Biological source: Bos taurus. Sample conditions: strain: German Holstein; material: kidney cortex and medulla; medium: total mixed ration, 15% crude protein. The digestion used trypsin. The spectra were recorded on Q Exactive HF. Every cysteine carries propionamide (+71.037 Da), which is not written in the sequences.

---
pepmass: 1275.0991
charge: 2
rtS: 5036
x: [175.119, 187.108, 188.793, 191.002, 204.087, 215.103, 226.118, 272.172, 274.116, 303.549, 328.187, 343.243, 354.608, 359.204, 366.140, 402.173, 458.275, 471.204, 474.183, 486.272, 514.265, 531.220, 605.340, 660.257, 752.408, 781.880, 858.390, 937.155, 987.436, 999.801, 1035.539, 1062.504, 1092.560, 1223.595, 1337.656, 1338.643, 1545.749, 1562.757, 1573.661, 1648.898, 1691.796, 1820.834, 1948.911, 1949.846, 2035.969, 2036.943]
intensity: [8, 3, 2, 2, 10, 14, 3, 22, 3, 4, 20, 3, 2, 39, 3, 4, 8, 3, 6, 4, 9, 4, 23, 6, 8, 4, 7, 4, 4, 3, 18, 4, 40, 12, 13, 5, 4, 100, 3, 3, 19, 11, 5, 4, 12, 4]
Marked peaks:
y1 +R	175.12
y2 +P	272.17
y3 +S	359.20
y4 +V	458.28
y5 +F	605.34
y6 +F	752.41
y8 +PW	1035.54
y9 +G	1092.56
y10 +M	1223.60
y11 +N	1337.66
y13 +PQ	1562.76
y13++	781.88
y14 +E	1691.80
y15 +E	1820.83
y16 +Q	1948.91
b2 +DV	215.10
b3 +I	328.19
b4 +W	514.27
b7 +SQE	858.39
b8 +E	987.44
y13-NH3	1545.75
a2	187.11
a4	486.27
int(PQ)	226.12
int(WS)	274.12
int(WSQ)	402.17
int(PQNM)	471.20
int(SQEE)	474.18
int(WSQE)	531.22
Putative peptide: DVIWSQEEPQNMGPWFFVSPR - 99%
Mass error: -0.3 ppm; Intensity explained: 85%; Backbone bonds with an ion: 17 of 20; From protein: 2-oxoadipate dehydrogenase complex component E1 (DHTKD1, A0A3Q1M6S6); Location: 859-879; Taxon: Bos taurus; Measured neutral mass: 2548.184 Da; Residues whose order the peaks leave open: D1-V2, P9-Q10, P14-W15